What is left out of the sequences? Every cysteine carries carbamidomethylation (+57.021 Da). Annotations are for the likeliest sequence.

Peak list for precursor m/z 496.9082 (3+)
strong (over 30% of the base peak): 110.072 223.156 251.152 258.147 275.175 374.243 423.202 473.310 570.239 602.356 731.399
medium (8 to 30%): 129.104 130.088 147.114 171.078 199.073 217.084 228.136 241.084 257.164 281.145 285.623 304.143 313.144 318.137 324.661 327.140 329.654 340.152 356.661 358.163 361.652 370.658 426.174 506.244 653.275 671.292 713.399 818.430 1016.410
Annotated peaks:
423.202: b4
251.152: b2
731.399: y6
602.356: y5
374.243: y3
258.147: y2-NH3
275.175: y2
473.310: y4
110.072: imm(H)
570.239: b5
223.156: a2
653.275: b6-H2O
327.140: b6-H2O(2+)
370.658: b7-H2O(2+)
147.114: y1
129.104: y1-H2O
257.164: y2-H2O
818.430: y7
285.623: b5(2+)
130.088: y1-NH3
358.163: internal EEV
228.136: internal VQ
1016.410: b9
217.084: internal SE
199.073: internal SE-H2O
671.292: b6
340.152: internal EEV-H2O
506.244: b5-CH4SO
Candidate: HLGDM[Oxidation]TSEEVVQK
Estimated confidence: firm, 99%
Lower-ranked matches: nothing close
Modifications: oxidation on M5
Formula: C61H101N17O24S
Monoisotopic mass: 1487.6926 Da
Precursor error: +6.8 ppm
Intensity explained: 82%
Taxon: Homo sapiens
Observed mass: 1487.703 Da

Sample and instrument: Source species: Homo sapiens. Dissociation method: HCD.